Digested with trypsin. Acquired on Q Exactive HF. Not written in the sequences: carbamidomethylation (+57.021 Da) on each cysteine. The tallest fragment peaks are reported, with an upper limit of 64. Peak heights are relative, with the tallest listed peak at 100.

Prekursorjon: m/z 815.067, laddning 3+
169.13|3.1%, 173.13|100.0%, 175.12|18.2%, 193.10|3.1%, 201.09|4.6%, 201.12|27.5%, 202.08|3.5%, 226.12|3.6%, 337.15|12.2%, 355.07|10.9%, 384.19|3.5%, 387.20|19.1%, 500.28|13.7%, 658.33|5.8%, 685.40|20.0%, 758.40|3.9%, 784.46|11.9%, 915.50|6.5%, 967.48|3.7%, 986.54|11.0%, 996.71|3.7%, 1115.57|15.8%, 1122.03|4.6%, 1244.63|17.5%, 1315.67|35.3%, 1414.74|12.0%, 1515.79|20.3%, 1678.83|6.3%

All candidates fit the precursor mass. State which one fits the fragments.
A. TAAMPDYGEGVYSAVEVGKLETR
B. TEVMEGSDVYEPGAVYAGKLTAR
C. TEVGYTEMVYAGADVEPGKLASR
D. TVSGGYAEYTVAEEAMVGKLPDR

D
Matched b and y ions by option: 1 for A, 1 for B, 1 for C and 17 for D.

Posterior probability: 0.99
Assignments:
ion	m/z
a2	173.13
y12	1315.67
b2	201.12
y14	1515.79
y6	685.40
y3	387.20
y1	175.12
y11	1244.63
y10	1115.57
y4	500.28
y13	1414.74
y7	784.46
y9	986.54
y8	915.50
y15	1678.83
y12(2+)	658.33
internal AE	201.09
y21(2+)	1122.03
y14(2+)	758.40
b5-H2O	384.19
internal SGG	202.08